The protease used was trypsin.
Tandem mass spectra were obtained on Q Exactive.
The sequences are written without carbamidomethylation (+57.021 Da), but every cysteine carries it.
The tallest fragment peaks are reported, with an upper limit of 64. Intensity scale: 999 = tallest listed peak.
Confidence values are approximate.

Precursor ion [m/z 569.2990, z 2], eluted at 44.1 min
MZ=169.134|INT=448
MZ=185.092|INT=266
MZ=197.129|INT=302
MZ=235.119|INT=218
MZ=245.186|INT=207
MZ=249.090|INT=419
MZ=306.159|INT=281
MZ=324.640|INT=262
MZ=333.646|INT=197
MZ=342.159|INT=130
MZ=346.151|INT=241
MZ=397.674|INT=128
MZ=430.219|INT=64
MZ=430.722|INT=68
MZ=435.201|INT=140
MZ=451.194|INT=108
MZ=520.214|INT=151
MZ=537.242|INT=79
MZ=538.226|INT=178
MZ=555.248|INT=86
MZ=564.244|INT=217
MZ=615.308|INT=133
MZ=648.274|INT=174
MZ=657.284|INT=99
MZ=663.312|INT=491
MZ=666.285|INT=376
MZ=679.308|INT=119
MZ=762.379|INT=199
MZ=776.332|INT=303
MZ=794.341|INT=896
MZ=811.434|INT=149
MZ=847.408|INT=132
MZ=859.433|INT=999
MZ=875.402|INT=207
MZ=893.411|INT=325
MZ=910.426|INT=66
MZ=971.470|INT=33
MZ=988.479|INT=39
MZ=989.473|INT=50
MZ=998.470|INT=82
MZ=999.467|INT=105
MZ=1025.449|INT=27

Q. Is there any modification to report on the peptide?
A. The answer is no.

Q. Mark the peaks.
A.
245.186 y2
235.119 b2
451.194 b4
538.226 b5
666.285 b6
333.646 b6++
794.341 b7
397.674 b7++
893.411 b8
346.151 b3-H2O
520.214 b5-H2O
648.274 b6-H2O
324.640 b6-H2O++
776.332 b7-H2O
875.402 b8-H2O
988.479 b9-H2O
989.473 b9-NH3
657.284 internal PESSQQ

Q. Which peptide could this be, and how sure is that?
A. HPESSQQVIL
Confidence: firm

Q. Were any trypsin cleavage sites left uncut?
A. Missed cleavages: none.

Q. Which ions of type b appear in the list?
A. b2, b4, b5, b6, b7 and b8.